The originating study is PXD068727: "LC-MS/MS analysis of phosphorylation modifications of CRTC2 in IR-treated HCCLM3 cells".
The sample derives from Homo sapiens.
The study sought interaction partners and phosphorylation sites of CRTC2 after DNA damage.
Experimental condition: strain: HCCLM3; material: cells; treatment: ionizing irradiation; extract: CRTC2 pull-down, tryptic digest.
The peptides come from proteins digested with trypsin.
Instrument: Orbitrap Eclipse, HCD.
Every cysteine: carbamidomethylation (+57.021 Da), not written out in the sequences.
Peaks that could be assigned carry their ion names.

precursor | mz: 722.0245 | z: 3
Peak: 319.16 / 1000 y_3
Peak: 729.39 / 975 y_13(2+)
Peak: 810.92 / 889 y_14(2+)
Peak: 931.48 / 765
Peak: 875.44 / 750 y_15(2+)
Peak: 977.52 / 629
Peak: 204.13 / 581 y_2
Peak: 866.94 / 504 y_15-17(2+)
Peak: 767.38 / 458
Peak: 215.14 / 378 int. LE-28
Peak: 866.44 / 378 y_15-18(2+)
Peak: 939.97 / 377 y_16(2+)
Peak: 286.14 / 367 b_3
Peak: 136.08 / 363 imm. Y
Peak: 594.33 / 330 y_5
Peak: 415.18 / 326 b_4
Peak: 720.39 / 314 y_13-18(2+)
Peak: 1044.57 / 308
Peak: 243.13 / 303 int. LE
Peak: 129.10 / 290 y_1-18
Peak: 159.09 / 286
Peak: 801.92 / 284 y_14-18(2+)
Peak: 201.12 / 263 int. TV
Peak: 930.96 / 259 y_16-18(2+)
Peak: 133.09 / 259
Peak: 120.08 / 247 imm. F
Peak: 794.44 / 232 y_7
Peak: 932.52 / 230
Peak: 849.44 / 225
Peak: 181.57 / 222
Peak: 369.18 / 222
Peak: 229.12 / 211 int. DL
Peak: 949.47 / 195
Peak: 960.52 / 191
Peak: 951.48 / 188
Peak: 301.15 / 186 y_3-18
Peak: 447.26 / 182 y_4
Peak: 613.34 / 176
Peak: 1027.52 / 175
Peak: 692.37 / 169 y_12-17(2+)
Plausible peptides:
- GDLEEYGQDLLHTVFKN[Deamidated]GK (confidence 0.99)
Modified residues: deamidation on N17
Share of listed intensity explained: 69%
Backbone bonds with an ion: 9 of 18
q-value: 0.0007
From protein: Nicotinamide phosphoribosyltransferase (NAMPT, P43490)
Protein's organism: Homo sapiens
Order not fixed by the main ion series: G1-L3, G7-H12, T13-V14, G18-K19